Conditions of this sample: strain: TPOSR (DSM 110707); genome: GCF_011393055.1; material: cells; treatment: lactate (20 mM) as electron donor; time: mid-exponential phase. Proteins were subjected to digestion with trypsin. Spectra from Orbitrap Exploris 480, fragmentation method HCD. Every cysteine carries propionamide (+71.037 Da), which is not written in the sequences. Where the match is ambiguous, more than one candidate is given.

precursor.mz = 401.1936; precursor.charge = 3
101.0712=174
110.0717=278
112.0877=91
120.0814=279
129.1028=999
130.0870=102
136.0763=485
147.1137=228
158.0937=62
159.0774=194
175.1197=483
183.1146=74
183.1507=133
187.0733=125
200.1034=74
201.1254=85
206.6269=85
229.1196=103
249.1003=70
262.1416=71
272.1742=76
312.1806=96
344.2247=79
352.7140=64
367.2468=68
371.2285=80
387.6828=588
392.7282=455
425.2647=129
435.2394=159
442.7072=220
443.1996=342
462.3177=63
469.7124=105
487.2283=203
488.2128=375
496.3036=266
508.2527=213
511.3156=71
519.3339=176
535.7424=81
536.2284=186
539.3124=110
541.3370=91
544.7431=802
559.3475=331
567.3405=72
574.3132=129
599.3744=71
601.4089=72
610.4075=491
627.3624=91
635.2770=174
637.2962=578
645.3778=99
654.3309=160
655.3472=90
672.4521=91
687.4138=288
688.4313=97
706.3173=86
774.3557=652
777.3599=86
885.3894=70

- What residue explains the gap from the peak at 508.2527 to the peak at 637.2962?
  The gap amounts to 129.0435; the matching residue is glutamate (E) at residue mass 129.0426.

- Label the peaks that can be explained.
  y9++ = 544.7431, y6 = 774.3557, y6++ = 387.6828, y5 = 637.2962, y1 = 175.1197, y7-NH3++ = 443.1996, F immonium = 120.0814, H immonium = 110.0717, y7-H2O++ = 442.7072, y4 = 508.2527, y8++ = 487.2283, int DA-CO = 159.0774, y9-NH3++ = 536.2284, Q immonium = 101.0712, int DA = 187.0733, b2 = 229.1196, R-NH3 immonium = 112.0877, a2 = 201.1254, y9-H2O++ = 535.7424, int AQ = 200.1034, y7-NH3 = 885.3894, y1-NH3 = 158.0937

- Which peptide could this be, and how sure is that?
  IDAQHEDAFR (almost certain)